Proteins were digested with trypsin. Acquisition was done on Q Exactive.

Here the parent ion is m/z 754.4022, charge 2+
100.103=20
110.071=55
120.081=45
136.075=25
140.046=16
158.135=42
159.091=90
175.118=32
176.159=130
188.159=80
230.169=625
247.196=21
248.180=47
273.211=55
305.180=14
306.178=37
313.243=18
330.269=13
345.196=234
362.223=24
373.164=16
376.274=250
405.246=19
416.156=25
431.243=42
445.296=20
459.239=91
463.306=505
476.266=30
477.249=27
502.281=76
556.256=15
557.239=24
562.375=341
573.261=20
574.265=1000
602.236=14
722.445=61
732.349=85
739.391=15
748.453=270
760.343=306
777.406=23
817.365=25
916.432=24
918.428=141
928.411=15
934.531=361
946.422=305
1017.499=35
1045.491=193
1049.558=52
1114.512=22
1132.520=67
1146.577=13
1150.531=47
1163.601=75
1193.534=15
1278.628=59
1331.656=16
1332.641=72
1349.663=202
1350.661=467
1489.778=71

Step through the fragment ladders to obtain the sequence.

For precursor m/z 754.4022 and charge 2+: neutral mass 1506.790 Da.

Take water plus a proton (19.018) as the start and read the y series from the C-terminus:
y1 376.274: +357.256 = K(+229.16)
y2 463.306: +87.032 = S
y3 562.375: +99.069 = V
y4 748.453: +186.078 = W
y5 934.531: +186.078 = W
y6 1049.558: +115.027 = D
y7 1163.601: +114.043 = N
Mass difference, last y ion to MH+: 344.20 = D with the terminal +229.16

The b ladder begins at 1.007 (a proton) and is read from the N-terminus:
b1 345.196: +344.189 = D with the terminal +229.16
b2 459.239: +114.043 = N
b3 574.265: +115.026 = D
b4 760.343: +186.078 = W
b5 946.422: +186.079 = W
b6 1045.491: +99.069 = V
b7 1132.520: +87.029 = S
Last b ion to MH+ minus water: 357.27 = K(+229.16)

Calculated mass 1506.787 Da; matched peptide (tmt)-DNDWWVSK(tmt).

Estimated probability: 99%
Peak assignments:
159.09	imm W
230.17	tag ion
345.20	b(1)+
373.16	int(WW)
376.27	y(1)+
416.16	int(NDW)
431.24	a(2)+
445.30	y(2)-H2O+
459.24	b(2)+
463.31	y(2)+
556.26	b(3)-H2O+
557.24	b(3)-NH3+
562.38	y(3)+
574.27	b(3)+
602.24	int(NDWW)
732.35	a(4)+
748.45	y(4)+
760.34	b(4)+
918.43	a(5)+
928.41	b(5)-H2O+
934.53	y(5)+
946.42	b(5)+
1017.50	a(6)+
1045.49	b(6)+
1049.56	y(6)+
1114.51	b(7)-H2O+
1132.52	b(7)+
1146.58	y(7)-NH3+
1163.60	y(7)+